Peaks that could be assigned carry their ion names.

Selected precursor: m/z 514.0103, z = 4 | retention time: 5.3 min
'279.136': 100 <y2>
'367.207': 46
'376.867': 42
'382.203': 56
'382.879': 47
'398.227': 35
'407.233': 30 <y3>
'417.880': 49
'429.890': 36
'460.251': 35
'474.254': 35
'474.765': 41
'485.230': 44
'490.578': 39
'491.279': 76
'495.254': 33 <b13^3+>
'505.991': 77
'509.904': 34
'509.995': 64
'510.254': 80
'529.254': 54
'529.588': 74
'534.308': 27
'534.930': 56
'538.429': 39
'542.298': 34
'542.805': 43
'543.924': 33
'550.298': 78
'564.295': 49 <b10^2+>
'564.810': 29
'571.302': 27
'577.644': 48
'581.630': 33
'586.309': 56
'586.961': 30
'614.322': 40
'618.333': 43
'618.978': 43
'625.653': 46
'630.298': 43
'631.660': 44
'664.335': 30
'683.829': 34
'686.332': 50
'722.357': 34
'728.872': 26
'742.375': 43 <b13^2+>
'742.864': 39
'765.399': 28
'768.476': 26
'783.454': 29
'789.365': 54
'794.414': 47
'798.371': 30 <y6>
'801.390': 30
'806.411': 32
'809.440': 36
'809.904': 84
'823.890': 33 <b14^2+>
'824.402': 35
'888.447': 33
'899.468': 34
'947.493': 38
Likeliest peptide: YGKSQRRGGHQNNYKPY [90%]
Theoretical neutral mass: 2052.0038 Da
Precursor error: +4.0 ppm
Intensity explained: 11%

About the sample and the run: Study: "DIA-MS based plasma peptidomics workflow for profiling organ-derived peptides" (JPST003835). The sample derives from Mus musculus. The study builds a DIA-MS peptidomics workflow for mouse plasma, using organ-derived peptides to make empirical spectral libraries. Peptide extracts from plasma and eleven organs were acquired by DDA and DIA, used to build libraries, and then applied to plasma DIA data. Sample conditions: material: liver; extract: endogenous peptide extract. No digest: the peptides were measured without adding a protease. Instrument of acquisition: timsTOF HT.